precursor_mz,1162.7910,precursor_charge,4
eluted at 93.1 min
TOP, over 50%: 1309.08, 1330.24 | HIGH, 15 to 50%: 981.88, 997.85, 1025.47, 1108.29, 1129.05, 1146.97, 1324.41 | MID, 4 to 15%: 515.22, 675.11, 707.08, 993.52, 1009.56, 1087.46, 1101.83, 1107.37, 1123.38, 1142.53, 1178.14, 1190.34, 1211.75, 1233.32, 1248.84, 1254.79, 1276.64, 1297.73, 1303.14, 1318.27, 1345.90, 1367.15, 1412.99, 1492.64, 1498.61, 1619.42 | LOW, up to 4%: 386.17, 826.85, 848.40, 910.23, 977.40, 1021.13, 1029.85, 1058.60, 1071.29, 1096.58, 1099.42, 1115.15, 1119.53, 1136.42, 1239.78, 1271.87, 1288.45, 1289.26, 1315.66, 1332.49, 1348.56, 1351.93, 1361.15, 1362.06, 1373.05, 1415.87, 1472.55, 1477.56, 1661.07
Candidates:
- (+42.01)-METEQPEETFPNTETNGEFGK(+229.16)RPAEDM(+15.99)EEEQAFK(+229.16)R	firm
Precursor error: -1.6 ppm | Backbone bonds with an ion: 7 of 34 | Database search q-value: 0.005 | From protein: Heterogeneous nuclear ribonucleoprotein K (HNRNPK, P61978) | Species: Homo sapiens | Precursor neutral mass: 4647.135 Da
Peaks accounted for:
mz,ion
707.08,y9 2+
1271.87,y17 2+
1472.55,y21 2+
981.88,y21 3+
1129.05,y25 3+
1211.75,y27 3+
1254.79,y28 3+
1330.24,y30 3+
386.17,b3-H2O
1099.42,b9-H2O
1146.97,b20-H2O 2+

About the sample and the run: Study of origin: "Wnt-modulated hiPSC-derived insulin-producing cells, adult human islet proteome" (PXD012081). The sample material stems from Homo sapiens. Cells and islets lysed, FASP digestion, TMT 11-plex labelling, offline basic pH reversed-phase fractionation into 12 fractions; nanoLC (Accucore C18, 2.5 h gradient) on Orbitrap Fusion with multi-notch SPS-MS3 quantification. Enzyme: trypsin. Run on Orbitrap Fusion, fragmented with CID. Fragment masses are of low resolution, good to about 0.5 m/z.